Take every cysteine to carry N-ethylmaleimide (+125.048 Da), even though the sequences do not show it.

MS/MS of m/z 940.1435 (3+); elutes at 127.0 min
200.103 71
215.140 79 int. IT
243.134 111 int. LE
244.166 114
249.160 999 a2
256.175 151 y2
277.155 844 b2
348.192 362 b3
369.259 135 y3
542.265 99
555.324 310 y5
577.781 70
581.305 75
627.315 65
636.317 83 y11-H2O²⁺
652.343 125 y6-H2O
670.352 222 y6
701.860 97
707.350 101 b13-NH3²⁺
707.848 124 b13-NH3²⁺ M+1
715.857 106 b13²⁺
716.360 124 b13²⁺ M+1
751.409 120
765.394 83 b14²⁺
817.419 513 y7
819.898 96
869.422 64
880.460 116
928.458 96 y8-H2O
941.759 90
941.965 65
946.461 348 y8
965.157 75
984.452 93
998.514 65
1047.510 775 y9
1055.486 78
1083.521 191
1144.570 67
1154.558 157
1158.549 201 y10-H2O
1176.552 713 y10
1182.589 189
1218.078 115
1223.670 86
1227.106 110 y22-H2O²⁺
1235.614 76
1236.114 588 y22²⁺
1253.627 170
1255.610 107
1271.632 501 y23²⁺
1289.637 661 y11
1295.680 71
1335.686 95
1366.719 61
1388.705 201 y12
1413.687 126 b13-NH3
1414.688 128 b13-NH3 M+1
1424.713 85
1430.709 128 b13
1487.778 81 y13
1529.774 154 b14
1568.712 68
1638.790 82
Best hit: YIAPSGNYK[Label:13C(6)15N(2)]VDDVVLETEFDGEITK[Label:13C(6)15N(2)] - confident
PTMs: a heavy SILAC label on K9 and a heavy SILAC label on K25
Elemental formula: C114[13C]12H192N24[15N]4O44
Calculated monoisotopic mass: 2817.3931 Da
Mass error: +5.5 ppm
Explained intensity: 75%
Bond coverage: 13 of 24
Source protein: V-type proton ATPase catalytic subunit A isoform 2 (Vha68-2, Q27331)
Position in protein: 175-199
Neutral mass: 2817.409 Da
Residues the ladder does not order: Y1-I2, P4-D12, G21-E22, T24-K25

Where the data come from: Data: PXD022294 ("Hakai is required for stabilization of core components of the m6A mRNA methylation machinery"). The sample comes from Drosophila melanogaster. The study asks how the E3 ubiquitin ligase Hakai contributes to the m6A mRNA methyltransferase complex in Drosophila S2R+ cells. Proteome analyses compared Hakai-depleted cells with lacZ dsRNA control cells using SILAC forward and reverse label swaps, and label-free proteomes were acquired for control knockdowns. Experimental condition: strain: S2R+; material: cells; silac mix: Hakai knockdown (heavy) vs lacZ control knockdown (light), forward. enzyme=trypsin. Instrument = Q Exactive Plus; fragmentation = HCD.